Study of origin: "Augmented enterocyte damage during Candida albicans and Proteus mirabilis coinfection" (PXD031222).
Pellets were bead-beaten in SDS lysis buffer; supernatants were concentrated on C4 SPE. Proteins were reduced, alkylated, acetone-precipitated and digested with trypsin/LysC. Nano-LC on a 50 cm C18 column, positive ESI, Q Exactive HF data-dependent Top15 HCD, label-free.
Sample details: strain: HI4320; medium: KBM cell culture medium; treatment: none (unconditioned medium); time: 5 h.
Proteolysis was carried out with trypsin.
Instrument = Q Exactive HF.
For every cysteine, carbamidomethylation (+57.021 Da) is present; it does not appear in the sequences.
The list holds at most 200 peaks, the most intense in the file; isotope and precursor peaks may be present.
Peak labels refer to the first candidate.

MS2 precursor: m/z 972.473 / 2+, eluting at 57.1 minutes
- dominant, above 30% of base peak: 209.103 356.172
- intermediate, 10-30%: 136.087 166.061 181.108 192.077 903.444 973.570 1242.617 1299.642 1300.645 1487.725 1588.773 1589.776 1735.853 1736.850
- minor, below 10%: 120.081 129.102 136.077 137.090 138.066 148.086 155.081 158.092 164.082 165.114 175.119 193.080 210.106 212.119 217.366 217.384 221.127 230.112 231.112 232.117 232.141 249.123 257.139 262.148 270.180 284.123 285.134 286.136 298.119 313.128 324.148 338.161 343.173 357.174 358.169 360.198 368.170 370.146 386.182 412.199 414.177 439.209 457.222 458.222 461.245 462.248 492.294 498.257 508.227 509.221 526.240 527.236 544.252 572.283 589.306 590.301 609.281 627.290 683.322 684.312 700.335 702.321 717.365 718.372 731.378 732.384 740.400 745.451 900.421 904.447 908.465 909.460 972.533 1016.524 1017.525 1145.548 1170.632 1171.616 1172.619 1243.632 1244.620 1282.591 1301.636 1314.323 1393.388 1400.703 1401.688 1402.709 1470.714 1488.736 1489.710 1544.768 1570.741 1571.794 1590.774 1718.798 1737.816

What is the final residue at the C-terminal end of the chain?
It is arginine (R).

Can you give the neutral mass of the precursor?
1942.931 Da [(m/z − 1.00728) × 2].

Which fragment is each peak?
- 120.081: F immonium
- 155.081: int. GP
- 158.092: y1-17
- 175.119: y1
- 181.108: a2
- 209.103: b2
- 210.106: b2 M+1
- 221.127: int. FT-28
- 230.112: int. QT
- 231.112: int. FT-18
- 232.141: y2
- 249.123: int. FT
- 257.139: int. HF-28
- 284.123: int. GPE
- 285.134: int. HF
- 286.136: int. HF M+1
- 338.161: b3-18
- 343.173: y3-17
- 356.172: b3
- 357.174: b3 M+1
- 358.169: int. QQT
- 360.198: y3
- 368.170: int. HFT-18
- 386.182: int. HFT
- 439.209: b4-18
- 457.222: b4
- 458.222: b4 M+1
- 461.245: y4
- 462.248: y4 M+1
- 526.240: b5-18
- 544.252: b5
- 572.283: y5-17
- 589.306: y5
- 627.290: b6-18
- 684.312: b7-18
- 700.335: y6-17
- 702.321: b7
- 717.365: y6
- 718.372: y6 M+1
- 903.444: y7
- 904.447: y7 M+1
- 1016.524: y8
- 1017.525: y8 M+1
- 1242.617: y10
- 1299.642: y11
- 1300.645: y11 M+1
- 1400.703: y12
- 1470.714: y13-17
- 1487.725: y13
- 1488.736: y13 M+1
- 1588.773: y14
- 1589.776: y14 M+1
- 1590.774: y14 M+2
- 1718.798: y15-17
- 1735.853: y15
- 1736.850: y15 M+1

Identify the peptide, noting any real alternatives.
* AHFTSTGPEIWQQTQGR: almost certain

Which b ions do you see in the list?
b2, b3, b4, b5 and b7.

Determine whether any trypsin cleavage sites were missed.
There are none.

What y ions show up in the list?
y1, y2, y3, y4, y5, y6, y7, y8, y10, y11, y12, y13, y14 and y15.